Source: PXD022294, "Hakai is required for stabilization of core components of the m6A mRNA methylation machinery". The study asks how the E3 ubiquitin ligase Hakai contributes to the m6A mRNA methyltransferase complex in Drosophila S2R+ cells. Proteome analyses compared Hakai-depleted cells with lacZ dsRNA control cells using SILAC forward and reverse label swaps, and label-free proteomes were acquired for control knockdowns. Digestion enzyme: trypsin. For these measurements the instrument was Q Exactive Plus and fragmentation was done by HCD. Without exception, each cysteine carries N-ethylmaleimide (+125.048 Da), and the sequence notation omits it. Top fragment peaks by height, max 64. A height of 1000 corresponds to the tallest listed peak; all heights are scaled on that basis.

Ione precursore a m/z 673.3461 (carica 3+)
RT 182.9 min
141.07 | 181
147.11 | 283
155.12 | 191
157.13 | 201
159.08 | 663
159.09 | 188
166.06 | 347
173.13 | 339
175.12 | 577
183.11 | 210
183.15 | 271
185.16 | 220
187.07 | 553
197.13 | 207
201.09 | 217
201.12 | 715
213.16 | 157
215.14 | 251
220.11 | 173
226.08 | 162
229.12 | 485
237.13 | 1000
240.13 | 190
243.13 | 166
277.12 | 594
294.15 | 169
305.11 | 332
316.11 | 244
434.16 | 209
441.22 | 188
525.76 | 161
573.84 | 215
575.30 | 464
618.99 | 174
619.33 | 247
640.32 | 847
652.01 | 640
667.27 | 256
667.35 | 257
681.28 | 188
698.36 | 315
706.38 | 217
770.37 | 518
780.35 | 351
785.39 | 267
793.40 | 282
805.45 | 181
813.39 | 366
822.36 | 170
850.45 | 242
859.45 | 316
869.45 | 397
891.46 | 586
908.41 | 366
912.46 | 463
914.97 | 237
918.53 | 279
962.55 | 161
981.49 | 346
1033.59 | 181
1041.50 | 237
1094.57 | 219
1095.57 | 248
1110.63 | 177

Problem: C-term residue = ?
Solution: Lysine, K.

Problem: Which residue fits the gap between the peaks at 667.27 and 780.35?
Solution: The difference is 113.08, which corresponds to leucine or isoleucine (L/I), residue mass 113.08.

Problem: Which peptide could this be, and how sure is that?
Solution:
#1 VHDEEGIQKLVTEVFM[+15.9949]K (firm, 99%)

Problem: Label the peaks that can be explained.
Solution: 147.11 [y1], 294.15 [y2], 441.22 [y3], 770.37 [y6], 869.45 [y7], 1110.63 [y9], 891.46 [y15++], 640.32 [y16+++], 237.13 [b2], 667.27 [b6], 780.35 [b7], 908.41 [b8], 575.30 [b10++], 277.12 [y2-NH3], 706.38 [y6-CH4SO], 805.45 [y7-CH4SO], 918.53 [y8-CH4SO], 859.45 [y15-CH4SO++], 652.01 [prec-CH4SO+++], 667.35 [prec-H2O+++], 316.11 [int(EEG)]